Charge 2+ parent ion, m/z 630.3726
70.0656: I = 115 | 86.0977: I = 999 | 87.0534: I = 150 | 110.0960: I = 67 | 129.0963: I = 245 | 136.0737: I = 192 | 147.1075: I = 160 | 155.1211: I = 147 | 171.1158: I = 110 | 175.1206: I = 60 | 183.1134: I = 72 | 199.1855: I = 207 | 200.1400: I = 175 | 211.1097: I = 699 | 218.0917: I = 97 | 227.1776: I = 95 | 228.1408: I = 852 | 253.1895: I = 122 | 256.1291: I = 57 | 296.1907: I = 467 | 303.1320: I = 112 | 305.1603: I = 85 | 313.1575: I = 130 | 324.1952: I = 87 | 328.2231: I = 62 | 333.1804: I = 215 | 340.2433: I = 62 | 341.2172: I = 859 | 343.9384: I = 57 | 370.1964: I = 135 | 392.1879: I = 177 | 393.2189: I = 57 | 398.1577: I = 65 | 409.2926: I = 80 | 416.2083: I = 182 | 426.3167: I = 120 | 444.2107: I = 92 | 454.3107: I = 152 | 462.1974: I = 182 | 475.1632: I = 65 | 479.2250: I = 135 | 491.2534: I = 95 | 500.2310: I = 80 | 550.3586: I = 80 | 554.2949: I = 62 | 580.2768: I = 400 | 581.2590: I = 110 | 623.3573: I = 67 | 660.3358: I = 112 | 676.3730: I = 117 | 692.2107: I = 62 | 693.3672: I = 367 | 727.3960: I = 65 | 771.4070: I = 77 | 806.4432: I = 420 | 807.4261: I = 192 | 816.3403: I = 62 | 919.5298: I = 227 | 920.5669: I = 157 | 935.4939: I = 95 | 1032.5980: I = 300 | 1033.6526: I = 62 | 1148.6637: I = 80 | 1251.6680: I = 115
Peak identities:
- y1 +K, 147.1075
- y3 +NM, 392.1879
- y4 +S, 479.2250
- y5 +T, 580.2768
- y6 +L, 693.3672
- y7 +L, 806.4432
- y8 +I, 919.5298
- y9 +L, 1032.5980
- b2 +LN, 228.1408
- b3 +L, 341.2172
- b4 +I, 454.3107
- y4-NH3, 462.1974
- b2-NH3, 211.1097
- b3-NH3, 324.1952
- b5-NH3, 550.3586
- a2, 200.1400
- internal LI, 227.1776
- internal TSN, 303.1320
- internal LLT, 328.2231
- internal LTSN, 416.2083
- Imm-L/I, 86.0977
- Imm-N, 87.0534
First choice: LNLILLTSNMK
Confidence: 0.99
Lower-ranked matches: -
Modified residues: none | Calculated monoisotopic mass: 1258.7319 Da | Precursor mass error: -1.0 ppm | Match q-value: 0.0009 | From protein: Uncharacterized protein LOC102655436 (LOC102655436, A0A7M7MSH4) | Location: 1035-1045 | Precursor neutral mass: 1258.731 Da | Order taken from the database: L1-N2, N9-M10

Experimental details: Source organism: Apis mellifera. Recorded for this sample: material: sperm; time: adult male, 2-3 weeks after emergence; method: MudPIT, strong cation exchange then C18, Agilent QTOF. The protease used was trypsin.